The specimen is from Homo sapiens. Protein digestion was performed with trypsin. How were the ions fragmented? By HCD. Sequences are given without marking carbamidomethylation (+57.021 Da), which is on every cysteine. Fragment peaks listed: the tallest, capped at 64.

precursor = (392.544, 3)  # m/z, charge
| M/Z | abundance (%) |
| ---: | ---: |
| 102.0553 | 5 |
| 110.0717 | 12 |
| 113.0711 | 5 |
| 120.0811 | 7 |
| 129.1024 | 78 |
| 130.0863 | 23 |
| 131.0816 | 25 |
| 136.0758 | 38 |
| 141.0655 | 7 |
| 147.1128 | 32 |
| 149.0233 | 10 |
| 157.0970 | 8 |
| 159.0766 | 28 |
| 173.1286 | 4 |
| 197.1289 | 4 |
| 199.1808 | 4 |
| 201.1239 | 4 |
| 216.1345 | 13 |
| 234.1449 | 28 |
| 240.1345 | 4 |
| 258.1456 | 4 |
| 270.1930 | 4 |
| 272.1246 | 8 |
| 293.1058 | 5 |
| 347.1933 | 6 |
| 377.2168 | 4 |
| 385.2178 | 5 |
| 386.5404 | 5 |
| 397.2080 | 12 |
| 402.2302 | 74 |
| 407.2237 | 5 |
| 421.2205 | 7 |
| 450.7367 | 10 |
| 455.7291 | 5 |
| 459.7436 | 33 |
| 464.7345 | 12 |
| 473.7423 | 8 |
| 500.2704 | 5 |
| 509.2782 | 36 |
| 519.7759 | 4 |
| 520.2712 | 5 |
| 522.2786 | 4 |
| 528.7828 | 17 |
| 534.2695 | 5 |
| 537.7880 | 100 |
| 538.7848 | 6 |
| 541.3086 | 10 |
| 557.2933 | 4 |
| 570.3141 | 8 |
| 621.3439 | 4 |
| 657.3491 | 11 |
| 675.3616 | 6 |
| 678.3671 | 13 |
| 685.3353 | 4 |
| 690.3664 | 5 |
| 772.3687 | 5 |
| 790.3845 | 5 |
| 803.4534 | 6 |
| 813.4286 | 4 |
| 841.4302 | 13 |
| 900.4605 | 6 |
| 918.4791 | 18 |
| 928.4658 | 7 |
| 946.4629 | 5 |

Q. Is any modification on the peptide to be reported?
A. No modification to report.

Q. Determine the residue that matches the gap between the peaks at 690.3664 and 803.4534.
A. Taking the difference yields 113.0870, in agreement with leucine or isoleucine (L/I), residue mass 113.0841.

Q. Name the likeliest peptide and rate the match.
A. TGVDLRHYSK
Estimated confidence: firm, 99%

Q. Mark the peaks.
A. 110.0717: Imm-H | 129.1024: y1-H2O | 130.0863: y1-NH3 | 131.0816: a2 | 136.0758: Imm-Y | 141.0655: b2-H2O | 147.1128: y1 | 157.0970: internal GV | 159.0766: b2 | 216.1345: y2-H2O | 234.1449: y2 | 240.1345: b3-H2O | 258.1456: b3 | 270.1930: internal LR | 272.1246: internal GVD | 385.2178: internal DLR | 386.5404: precursor-H2O+++ | 397.2080: y3 | 402.2302: y6++ | 450.7367: y7-H2O++ | 459.7436: y7++ | 500.2704: y8-H2O++ | 509.2782: y8++ | 522.2786: internal DLRH | 528.7828: y9-H2O++ | 534.2695: y4 | 537.7880: y9++ | 570.3141: internal LRHY | 690.3664: y5 | 803.4534: y6 | 918.4791: y7